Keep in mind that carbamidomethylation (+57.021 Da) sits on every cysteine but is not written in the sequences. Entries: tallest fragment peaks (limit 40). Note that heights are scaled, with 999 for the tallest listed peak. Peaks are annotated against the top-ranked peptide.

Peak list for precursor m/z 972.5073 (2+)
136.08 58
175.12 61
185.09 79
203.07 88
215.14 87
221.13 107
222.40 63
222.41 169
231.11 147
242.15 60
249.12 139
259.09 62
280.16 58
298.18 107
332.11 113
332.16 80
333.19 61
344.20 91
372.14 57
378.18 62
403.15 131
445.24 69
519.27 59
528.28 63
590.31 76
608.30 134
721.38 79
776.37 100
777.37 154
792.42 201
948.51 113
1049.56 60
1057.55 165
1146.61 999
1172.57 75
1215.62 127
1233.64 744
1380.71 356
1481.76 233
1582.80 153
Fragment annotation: y1 = 175.12 | SP internal = 185.09 | TI internal = 215.14 | a2 = 221.13 | b2-H2O = 231.11 | b2 = 249.12 | FSP internal = 332.16 | y3 = 333.19 | b3-H2O = 344.20 | b4-H2O = 445.24 | y6 = 608.30 | y7 = 721.38 | y8 = 792.42 | y10 = 948.51 | y11 = 1049.56 | y12 = 1146.61 | y13 = 1233.64 | y14 = 1380.71 | y15 = 1481.76 | y16 = 1582.80
Best match: FTITTFSPTGVAITSSGTR (very strong, 99%)
Mods: none
Calculated mass: 1943.0000 Da
Error: +0.0 ppm
Intensity explained: 68%
Cleavages seen: 13 of 18
Organism: Cajanus cajan
Observed mass: 1943.000 Da
Stretches of unproven order: F1-T2, G10-V11, T14-S16, G17-T18

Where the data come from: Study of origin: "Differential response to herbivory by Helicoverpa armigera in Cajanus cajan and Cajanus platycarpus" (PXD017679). The material is from Cajanus cajan. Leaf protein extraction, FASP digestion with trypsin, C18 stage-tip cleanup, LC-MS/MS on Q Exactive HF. Recorded for this sample: material: leaf. The protease here was trypsin. The data come from Q Exactive HF.